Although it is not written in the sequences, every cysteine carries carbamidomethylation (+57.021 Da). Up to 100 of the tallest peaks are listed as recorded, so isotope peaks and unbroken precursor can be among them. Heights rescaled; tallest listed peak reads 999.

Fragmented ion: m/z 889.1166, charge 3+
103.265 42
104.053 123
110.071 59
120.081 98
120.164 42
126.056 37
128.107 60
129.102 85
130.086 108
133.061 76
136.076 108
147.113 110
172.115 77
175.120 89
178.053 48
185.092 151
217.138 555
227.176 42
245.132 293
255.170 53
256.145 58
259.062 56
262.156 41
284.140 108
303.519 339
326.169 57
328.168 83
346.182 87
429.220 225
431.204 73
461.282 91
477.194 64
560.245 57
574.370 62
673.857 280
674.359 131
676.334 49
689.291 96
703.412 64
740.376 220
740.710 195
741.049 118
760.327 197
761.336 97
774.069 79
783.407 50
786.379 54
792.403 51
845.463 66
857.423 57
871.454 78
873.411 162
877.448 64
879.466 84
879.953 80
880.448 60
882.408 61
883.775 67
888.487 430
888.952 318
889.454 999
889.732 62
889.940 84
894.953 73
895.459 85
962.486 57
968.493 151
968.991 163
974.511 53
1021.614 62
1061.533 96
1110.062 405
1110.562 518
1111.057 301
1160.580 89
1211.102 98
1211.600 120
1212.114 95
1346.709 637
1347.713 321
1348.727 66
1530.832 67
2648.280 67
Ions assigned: 1346.71 y_12, 217.14 a_2, 1110.56 y_19^2+i, 1110.06 y_19^2, 1347.71 y_12+i, 1111.06 y_19^2+2i, 245.13 b_2, 673.86 y_12^2, 429.22 b_4-H2O, 760.33 int(PWFEEA), 968.99 y_17^2+i, 968.49 y_17^2, 674.36 y_12^2+i, 104.05 M immonium, 1211.60 y_21^2+i, 147.11 y_1, 284.14 int(PW), 130.09 y_1-NH3, 120.08 F immonium, 1211.10 y_21^2, 761.34 int(PWFEEA)+i, 1061.53 y_18^2, 689.29 int(PWFEE), 461.28 y_4, 1160.58 y_20^2, 346.18 b_3, 129.10 y_1-H2O, 895.46 y_16^2+i, 328.17 b_3-H2O, 894.95 y_16^2, 1530.83 y_14, 1348.73 y_12+2i, 703.41 y_6, 477.19 int(FEEA), 574.37 y_5, 256.15 int(PW-CO), 974.51 y_9
Putative peptide: MITTPWFEEAIPFQEAAEIGTRK
Probability: 99%
Share of listed intensity explained: 54%
Bond coverage: 13 of 22
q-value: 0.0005
Precursor neutral mass: 2664.328 Da
Residues whose order the peaks leave open: M1-I2, A10-I11, P12-Q14, E15-A17, G20-R22

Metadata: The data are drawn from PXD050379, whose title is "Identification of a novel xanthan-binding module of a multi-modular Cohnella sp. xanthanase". In terms of species, the sample is from Cohnella sp. Proteolytic enzyme: trypsin. The spectra come from Q Exactive HF, and fragmentation was by HCD.